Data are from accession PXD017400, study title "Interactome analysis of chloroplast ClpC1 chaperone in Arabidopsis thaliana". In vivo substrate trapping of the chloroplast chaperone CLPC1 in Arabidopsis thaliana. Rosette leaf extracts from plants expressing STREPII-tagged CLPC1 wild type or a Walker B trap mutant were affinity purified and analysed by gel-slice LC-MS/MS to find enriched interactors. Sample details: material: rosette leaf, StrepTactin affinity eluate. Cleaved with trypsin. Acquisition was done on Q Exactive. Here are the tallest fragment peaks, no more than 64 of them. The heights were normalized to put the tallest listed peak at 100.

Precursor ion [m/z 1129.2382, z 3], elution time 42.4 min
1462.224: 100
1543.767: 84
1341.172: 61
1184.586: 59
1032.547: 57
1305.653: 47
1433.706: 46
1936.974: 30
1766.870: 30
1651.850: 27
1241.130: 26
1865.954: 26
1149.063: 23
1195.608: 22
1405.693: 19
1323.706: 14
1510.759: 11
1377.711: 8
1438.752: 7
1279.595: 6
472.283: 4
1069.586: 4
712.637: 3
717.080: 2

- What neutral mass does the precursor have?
  The calculation (m/z − 1.00728) × 3 returns 3384.693 Da.

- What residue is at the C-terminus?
  Arginine, R.

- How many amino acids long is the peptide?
  It has 33 residues.

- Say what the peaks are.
  1032.547 -> y9 | 1195.608 -> y10 +Y | 1323.706 -> y11 +K | 1438.752 -> y12 +D | 1651.850 -> y15 +AAA | 1766.870 -> y16 +D | 1865.954 -> y17 +V | 1936.974 -> y18 +A | 1149.063 -> y21++ +C(+57.02)SL | 1184.586 -> y22++ +A | 1241.130 -> y23++ +I | 1305.653 -> y24++ +E | 1341.172 -> y25++ +A | 1433.706 -> y28++ +GGA | 1462.224 -> y29++ +G | 1543.767 -> y30++ +Y

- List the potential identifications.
  SIVYGGGAAEIAC(+57.02)SLAVDAAADKYPGVEQYAIR
Certainty: secure, 99%

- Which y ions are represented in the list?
  y9, y10, y11, y12, y15, y16, y17, y18, y21, y22, y23, y24, y25, y28, y29 and y30.

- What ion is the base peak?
  That's y29++ at m/z 1462.224, in other words the last 29 residues (GGGAAEIACSLAVDAAADKYPGVEQYAIR), charge 2+.

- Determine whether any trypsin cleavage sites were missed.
  Yes, 1; the enzyme did not cut after K23.